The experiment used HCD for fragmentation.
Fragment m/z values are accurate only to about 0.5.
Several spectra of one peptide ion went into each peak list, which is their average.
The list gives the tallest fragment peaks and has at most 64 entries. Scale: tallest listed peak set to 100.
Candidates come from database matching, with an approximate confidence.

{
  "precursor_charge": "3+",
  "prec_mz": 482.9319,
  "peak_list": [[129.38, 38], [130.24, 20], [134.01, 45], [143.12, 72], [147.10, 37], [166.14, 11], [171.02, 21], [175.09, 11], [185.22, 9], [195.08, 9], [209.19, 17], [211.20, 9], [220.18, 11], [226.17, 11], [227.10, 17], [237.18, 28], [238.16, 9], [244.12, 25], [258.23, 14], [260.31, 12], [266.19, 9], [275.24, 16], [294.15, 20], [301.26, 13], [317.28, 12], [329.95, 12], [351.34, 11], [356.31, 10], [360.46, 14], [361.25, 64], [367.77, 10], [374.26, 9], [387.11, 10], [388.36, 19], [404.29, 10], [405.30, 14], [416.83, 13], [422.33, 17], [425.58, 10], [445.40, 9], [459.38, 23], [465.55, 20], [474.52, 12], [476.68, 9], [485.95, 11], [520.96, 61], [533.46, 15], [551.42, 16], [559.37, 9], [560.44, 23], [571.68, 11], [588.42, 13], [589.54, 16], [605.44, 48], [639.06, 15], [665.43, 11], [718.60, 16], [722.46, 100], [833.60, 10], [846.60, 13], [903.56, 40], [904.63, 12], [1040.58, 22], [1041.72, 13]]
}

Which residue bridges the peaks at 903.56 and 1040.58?
The difference is 137.02, which corresponds to histidine (H), residue mass 137.06.

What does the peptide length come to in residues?
It contains 16 residues.

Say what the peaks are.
{"y1 +K": 147.10, "y2 +L": 260.31, "y3 +G": 317.28, "y4 +A": 388.36, "y5 +A": 459.38, "y6 +T": 560.44, "y8 +GT": 718.60, "y10 +GA": 846.60, "y11 +G": 903.56, "y12 +H": 1040.58, "y12++": 520.96, "y13++ +H": 589.54, "y14++ +V": 639.06, "b6++": 301.26, "b7++ +G": 329.95, "b8-H2O++": 356.31, "b11-H2O++": 485.95, "a2": 143.12, "y11 isotope": 904.63, "y12 isotope": 1041.72}

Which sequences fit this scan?
AVVHHGGAGTTAAGLK (very high)